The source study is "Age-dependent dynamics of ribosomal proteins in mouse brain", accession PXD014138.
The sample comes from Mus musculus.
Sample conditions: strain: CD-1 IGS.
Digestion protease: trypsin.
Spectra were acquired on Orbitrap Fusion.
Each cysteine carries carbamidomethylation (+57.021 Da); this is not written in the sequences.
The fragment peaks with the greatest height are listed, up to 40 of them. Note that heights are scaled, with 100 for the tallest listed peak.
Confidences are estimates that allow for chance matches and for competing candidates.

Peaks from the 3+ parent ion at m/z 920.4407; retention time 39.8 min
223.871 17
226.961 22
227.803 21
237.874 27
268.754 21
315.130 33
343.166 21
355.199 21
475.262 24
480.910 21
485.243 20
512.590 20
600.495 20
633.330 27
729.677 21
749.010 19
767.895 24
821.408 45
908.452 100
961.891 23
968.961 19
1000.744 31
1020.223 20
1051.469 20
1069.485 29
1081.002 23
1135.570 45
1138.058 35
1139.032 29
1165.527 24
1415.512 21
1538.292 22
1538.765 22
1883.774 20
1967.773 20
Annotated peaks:
ion	m/z
y4+	475.262
y6+ +SA	633.330
y8+ +ST	821.408
y9+ +S	908.452
y12+ +GGI	1135.570
y23++	1138.058
b3+ +VNE	343.166
b5+ +AA	485.243
y22-NH3++	1081.002
int. NEA	315.130
int. PEK	355.199
Potential peptides:
  VNEAAPEKPQEDSGTAGGISSTSASVNR [90%]
Modifications: none; Elemental formula: C111H183N35O47; Matched intensity: 42%; Cleavages seen: 7 of 27; Protein: E3 ubiquitin-protein ligase UBR4 (Ubr4, A2AN08); Residues whose order the peaks leave open: V1-E3, P6-A16, G17-I19, S21-T22, S23-A24, S25-R28